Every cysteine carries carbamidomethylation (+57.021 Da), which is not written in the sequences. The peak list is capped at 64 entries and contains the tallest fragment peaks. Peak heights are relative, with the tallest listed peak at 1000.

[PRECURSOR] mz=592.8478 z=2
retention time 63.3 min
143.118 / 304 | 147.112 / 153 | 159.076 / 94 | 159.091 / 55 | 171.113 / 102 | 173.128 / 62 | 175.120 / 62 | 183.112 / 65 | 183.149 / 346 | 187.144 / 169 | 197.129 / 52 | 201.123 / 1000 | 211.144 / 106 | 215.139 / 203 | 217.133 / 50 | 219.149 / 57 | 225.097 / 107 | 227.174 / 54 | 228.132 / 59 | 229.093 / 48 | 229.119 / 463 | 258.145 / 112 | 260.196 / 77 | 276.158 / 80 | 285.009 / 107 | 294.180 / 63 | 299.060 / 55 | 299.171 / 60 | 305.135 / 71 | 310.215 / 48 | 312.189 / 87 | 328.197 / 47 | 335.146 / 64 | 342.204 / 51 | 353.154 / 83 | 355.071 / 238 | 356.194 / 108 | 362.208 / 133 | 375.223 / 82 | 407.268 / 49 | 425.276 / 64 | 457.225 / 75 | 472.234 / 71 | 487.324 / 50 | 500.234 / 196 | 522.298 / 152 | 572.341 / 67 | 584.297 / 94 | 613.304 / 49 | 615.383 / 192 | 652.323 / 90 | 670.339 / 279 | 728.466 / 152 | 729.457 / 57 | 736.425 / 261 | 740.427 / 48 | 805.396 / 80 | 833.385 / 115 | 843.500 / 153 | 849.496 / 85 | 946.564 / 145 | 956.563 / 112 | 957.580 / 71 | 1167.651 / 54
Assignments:
147.112 → y1
201.123 → a2
229.119 → b2
260.196 → y2
299.171 → internal-ANI
342.204 → b3
356.194 → internal-IGAN
457.225 → b4
487.324 → y4
615.383 → y6
728.466 → y7
843.500 → y8
956.563 → y9
Proposed sequence: DILDIGANILK
Chance of being right: 99%
Mods: none
Formula: C53H93N13O17
Error: -0.2 ppm
Intensity explained: 33%
Protein match: Uncharacterized protein C6orf163 (C6orf163, Q5TEZ5)
Location: 47-57
Precursor neutral mass: 1183.681 Da
Order not shown by the fragments: D1-I2, G6-A7, N8-I9

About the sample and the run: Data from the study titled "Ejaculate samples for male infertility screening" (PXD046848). Material from Homo sapiens was analysed. The proteins underwent trypsin digestion. The instrument used was Q Exactive HF.